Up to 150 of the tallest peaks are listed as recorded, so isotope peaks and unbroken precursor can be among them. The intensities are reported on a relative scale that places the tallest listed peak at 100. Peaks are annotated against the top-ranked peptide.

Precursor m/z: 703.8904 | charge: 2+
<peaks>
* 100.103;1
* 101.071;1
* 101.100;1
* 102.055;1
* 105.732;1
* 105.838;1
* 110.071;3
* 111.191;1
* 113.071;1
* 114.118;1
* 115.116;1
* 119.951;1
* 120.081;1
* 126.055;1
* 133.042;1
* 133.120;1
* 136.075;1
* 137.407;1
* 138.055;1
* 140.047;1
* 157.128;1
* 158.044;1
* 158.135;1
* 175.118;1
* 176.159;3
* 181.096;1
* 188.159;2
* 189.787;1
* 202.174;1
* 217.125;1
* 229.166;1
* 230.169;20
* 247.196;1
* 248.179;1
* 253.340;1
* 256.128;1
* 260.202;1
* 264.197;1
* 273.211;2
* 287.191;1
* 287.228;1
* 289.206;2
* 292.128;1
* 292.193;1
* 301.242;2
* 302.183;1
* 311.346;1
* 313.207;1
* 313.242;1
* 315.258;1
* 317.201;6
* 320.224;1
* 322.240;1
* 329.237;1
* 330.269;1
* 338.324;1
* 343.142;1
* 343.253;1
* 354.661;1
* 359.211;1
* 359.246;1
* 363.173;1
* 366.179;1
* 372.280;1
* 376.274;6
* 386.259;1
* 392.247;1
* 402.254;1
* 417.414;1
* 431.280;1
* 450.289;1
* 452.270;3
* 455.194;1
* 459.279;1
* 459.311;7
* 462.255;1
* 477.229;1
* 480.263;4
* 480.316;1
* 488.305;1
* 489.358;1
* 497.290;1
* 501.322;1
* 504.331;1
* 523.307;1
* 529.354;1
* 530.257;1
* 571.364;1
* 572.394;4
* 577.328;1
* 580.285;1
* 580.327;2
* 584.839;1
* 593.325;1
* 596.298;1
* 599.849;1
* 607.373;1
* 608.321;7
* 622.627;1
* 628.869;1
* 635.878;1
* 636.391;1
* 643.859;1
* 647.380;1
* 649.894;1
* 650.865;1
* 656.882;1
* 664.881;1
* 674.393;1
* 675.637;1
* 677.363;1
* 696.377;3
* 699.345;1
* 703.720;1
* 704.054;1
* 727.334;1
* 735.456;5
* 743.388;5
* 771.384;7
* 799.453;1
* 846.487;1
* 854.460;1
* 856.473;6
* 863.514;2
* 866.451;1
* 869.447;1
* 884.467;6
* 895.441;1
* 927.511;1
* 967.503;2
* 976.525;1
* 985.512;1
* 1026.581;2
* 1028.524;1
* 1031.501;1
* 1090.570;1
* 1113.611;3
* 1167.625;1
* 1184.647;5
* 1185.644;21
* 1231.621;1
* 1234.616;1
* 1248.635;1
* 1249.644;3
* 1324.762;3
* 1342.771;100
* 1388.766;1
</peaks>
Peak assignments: 376.274 is y1 +K(+229.16), 523.307 is y2 +M(+15.99), 636.391 is y3 +I, 799.453 is y4 +Y, 927.511 is y5 +Q, 1090.570 is y6 +Y, 317.201 is b1 +(+229.16)-S, 480.263 is b2 +Y, 608.321 is b3 +Q, 771.384 is b4 +Y, 884.467 is b5 +I, 1031.501 is b6 +M(+15.99), 359.246 is y1-NH3, 459.311 is y2-CH4SO, 572.394 is y3-CH4SO, 735.456 is y4-CH4SO, 863.514 is y5-CH4SO, 1026.581 is y6-CH4SO, 462.255 is b2-H2O, 866.451 is b5-H2O, 967.503 is b6-CH4SO, 289.206 is a1, 452.270 is a2, 580.327 is a3, 743.388 is a4, 856.473 is a5, 101.071 is imm. Q, 136.075 is imm. Y, 230.169 is intact tag
What it could be: {"(+229.16)-SYQYIM(+15.99)K(+229.16)": "secure, 99%"}
PTMs: a TMT 6/10/11-plex tag on the N-terminus, oxidation on M6 and a TMT 6/10/11-plex tag on K7 | Precursor error: -1.3 ppm | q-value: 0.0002 | Source protein: Counting factor associated protein D (NEMVEDRAFT_v1g185623, A7S4P4) | Residues: 401-407 | Species: Nematostella vectensis | Observed mass: 1405.766 Da

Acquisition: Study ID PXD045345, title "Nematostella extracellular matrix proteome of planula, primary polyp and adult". The biological material was derived from Nematostella vectensis. The sample: material: decellularized mesoglea (extracellular matrix). Cleaved with trypsin. The instrument in this experiment was Q Exactive.